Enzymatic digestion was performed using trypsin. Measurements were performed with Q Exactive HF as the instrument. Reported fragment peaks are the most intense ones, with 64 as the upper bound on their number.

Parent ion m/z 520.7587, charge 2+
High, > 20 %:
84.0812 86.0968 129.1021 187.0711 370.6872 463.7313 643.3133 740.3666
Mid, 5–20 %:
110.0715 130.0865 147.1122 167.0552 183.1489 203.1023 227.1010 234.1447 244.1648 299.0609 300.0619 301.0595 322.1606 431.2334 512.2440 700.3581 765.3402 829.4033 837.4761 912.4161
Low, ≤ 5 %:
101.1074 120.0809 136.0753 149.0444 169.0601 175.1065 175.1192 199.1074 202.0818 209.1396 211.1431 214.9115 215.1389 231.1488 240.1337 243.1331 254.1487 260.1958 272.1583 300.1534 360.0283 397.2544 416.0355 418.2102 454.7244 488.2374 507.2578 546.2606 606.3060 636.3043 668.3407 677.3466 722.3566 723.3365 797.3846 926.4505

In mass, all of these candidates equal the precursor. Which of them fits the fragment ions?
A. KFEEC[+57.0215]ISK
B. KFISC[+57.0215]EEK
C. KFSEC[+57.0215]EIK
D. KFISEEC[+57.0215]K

Option A, KFEEC[+57.0215]ISK.

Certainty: 0.95
Matched peaks:
- 84.0812: immonium K-17
- 86.0968: immonium L/I
- 101.1074: a1
- 120.0809: immonium F
- 129.1021: y1-18
- 130.0865: y1-17
- 147.1122: y1
- 234.1447: y2
- 507.2578: y4
- 512.2440: precursor-17^2+
- 636.3043: y5
- 765.3402: y6
- 912.4161: y7
Looks chimeric with: EGIPPDQQR [z=2] - y1 175.1192, b2 187.0711, b3 300.1534, y3 431.2334, y4 546.2606, y5 643.3133, y6 740.3666